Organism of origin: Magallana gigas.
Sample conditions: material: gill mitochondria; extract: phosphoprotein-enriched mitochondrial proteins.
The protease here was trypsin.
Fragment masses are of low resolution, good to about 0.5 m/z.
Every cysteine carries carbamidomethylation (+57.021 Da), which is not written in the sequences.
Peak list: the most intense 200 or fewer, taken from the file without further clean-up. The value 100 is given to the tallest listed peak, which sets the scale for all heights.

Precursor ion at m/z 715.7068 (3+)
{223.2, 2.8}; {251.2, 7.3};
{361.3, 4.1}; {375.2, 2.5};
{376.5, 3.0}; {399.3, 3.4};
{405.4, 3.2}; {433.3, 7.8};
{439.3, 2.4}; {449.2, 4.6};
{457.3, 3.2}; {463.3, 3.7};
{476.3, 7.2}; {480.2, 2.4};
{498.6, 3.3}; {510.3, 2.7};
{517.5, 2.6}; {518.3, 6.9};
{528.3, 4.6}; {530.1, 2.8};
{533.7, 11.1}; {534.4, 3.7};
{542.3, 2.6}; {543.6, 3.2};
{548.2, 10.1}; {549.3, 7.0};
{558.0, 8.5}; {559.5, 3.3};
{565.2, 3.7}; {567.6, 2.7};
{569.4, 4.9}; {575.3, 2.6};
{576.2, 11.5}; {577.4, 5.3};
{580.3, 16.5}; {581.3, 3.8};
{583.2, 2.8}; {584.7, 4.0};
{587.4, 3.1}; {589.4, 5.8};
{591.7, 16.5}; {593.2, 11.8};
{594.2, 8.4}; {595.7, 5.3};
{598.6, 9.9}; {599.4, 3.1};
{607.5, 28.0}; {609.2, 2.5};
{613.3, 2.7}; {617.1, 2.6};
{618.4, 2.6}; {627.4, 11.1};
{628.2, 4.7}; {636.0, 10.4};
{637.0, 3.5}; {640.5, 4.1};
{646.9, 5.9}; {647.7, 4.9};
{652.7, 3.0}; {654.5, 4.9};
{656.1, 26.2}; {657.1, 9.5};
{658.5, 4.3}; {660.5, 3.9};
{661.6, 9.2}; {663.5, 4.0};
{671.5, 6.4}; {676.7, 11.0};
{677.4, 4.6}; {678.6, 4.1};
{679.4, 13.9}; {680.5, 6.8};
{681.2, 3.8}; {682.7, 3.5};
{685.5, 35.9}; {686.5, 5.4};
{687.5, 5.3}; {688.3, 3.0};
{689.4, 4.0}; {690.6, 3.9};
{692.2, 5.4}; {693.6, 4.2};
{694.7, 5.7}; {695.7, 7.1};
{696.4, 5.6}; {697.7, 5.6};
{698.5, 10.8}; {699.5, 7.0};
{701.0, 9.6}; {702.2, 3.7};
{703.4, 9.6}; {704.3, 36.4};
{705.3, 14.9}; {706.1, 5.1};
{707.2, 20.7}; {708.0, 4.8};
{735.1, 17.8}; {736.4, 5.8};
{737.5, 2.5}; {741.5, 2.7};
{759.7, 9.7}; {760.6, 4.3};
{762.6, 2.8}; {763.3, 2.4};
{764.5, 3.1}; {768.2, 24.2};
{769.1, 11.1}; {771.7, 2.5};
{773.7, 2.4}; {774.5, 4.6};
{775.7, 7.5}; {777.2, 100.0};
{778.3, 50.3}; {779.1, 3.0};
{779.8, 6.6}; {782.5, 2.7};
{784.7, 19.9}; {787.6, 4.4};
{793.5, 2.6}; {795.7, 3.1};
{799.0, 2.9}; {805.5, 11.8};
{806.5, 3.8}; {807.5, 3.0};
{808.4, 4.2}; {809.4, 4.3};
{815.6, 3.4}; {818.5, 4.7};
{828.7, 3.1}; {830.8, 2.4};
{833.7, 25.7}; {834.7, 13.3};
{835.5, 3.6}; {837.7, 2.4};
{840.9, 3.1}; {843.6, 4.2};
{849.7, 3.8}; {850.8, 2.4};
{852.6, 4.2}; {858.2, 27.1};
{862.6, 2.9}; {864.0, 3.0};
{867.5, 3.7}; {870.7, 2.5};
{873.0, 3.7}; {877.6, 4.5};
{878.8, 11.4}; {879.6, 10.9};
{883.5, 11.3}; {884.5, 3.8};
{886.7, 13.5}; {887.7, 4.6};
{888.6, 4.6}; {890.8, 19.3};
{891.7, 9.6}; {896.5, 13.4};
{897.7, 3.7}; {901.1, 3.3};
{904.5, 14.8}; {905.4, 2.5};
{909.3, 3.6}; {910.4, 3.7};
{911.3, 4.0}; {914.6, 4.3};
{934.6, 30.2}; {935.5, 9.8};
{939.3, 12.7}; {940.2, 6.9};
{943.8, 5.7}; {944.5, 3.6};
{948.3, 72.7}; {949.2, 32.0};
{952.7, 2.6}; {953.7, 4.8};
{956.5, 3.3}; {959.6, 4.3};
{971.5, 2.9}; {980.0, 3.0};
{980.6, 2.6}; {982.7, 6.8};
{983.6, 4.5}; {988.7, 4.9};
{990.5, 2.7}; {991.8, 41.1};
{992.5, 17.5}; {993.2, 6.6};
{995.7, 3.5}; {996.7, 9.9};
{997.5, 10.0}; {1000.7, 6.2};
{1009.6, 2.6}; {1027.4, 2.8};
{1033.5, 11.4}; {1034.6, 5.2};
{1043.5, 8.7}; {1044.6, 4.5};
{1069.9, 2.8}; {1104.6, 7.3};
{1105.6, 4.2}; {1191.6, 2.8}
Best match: YSDNLELEDAVHTAILTLK
P(correct): 99%
Modified residues: none
Elemental formula: C95H153N23O33
Precursor mass error: -0.7 ppm
Observed mass: 2144.099 Da
Order taken from the database: E6-L7, D9-V11, T17-K19
Peak assignments: 251.2 is b2+ | 361.3 is y3+ | 480.2 is b4+ | 576.2 is b5-NH3+ or b10++ | 587.4 is y5+ | 591.7 is y11++ | 593.2 is b5+ | 656.1 is y12++ | 658.5 is y6+ | 661.6 is y18+++ | 704.3 is b6-H2O+ | 759.7 is y7+ | 760.6 is y7+ 13C | 777.2 is y14++ | 833.7 is y15++ | 835.5 is b7+ | 890.8 is y16++ | 896.5 is y8+ | 934.6 is b17-H2O++ | 948.3 is y17++ | 991.8 is y18++